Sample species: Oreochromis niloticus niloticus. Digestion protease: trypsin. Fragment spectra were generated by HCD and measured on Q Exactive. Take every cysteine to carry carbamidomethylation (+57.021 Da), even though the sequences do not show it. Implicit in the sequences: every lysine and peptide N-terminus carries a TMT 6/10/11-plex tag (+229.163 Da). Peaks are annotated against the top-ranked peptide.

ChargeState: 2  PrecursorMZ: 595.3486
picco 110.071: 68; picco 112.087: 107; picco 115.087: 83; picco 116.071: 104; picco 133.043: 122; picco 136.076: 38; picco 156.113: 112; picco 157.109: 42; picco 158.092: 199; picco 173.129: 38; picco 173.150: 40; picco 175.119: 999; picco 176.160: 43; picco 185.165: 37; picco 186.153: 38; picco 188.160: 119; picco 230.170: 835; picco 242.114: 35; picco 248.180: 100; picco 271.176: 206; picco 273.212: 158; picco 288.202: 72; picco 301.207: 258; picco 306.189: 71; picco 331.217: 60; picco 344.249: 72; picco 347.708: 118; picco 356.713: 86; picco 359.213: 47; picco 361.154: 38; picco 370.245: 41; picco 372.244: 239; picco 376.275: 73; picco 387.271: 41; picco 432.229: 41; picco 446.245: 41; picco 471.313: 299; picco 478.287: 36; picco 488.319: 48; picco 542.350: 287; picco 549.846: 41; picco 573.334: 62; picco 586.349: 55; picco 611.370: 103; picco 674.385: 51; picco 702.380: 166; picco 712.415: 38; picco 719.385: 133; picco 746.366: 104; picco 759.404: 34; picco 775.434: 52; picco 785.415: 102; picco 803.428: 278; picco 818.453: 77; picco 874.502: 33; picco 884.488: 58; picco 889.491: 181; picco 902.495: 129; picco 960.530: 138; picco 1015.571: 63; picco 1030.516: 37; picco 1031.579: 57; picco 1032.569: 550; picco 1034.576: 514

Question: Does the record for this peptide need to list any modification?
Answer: No.

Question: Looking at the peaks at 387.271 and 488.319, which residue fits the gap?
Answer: Taking the difference yields 101.048, in agreement with threonine (T), residue mass 101.048.

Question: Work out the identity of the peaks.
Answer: R-NH3 immonium at 112.087 | C(cam) immonium at 133.043 | y1-H2O+ at 157.109 | y1-NH3+ at 158.092 | y1+ at 175.119 | tag ion at 230.170 | y2-NH3+ at 271.176 | a1+ at 273.212 | y2+ at 288.202 | b1+ at 301.207 | a2+ at 344.249 | internal CTV at 361.154 | y3-NH3+ at 370.245 | b2+ at 372.244 | y3+ at 387.271 | b3+ at 471.313 | y4+ at 488.319 | b4+ at 542.350 | parent-H2O++ at 586.349 | a5+ at 674.385 | b5+ at 702.380 | y6+ at 719.385 | a6+ at 775.434 | b6-H2O+ at 785.415 | b6+ at 803.428 | y7+ at 818.453 | a7+ at 874.502 | b7-H2O+ at 884.488 | y8+ at 889.491 | b7+ at 902.495 | b8+ at 1015.571

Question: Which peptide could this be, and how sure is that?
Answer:
  AAVACTVLR - confident

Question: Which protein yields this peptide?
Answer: protein-glutamine gamma-glutamyltransferase (LOC100534558, A0A669DW50), residues 294 to 302; number of other genes with the same peptide: 2.